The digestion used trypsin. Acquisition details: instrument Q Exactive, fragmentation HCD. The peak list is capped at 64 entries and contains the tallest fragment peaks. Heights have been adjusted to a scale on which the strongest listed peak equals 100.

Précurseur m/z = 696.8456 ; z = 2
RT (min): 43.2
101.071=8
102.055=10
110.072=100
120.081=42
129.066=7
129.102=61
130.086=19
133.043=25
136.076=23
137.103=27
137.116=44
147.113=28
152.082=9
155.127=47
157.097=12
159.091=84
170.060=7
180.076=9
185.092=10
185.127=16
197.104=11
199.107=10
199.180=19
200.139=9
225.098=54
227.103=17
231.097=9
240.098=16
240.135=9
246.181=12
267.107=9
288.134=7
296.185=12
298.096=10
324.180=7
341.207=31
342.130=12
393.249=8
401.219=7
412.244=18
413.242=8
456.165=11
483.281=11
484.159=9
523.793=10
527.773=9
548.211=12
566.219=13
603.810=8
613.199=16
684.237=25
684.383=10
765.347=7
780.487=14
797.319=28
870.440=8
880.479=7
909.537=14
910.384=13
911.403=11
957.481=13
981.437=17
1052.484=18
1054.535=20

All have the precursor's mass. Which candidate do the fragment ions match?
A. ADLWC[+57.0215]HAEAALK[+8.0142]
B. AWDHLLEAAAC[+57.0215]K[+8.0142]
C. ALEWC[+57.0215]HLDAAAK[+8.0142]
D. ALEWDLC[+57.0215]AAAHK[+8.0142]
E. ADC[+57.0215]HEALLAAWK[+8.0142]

E, which is ADC[+57.0215]HEALLAAWK[+8.0142]. How many b and y ions match? 2 for A, 1 for B, 2 for C, 2 for D and 14 for E.

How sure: 99%
Matched peaks: y1 = 155.127, y2 = 341.207, y3 = 412.244, y4 = 483.281, y7 = 780.487, y8 = 909.537, y9++ = 523.793, y10++ = 603.810, b4 = 484.159, b5 = 613.199, b6 = 684.237, b7 = 797.319, b9 = 981.437, b10 = 1052.484, y1-H2O = 137.116, y2-NH3 = 324.180, a4 = 456.165, imm. E = 102.055, imm. H = 110.072, imm. C(cam) = 133.043, imm. W = 159.091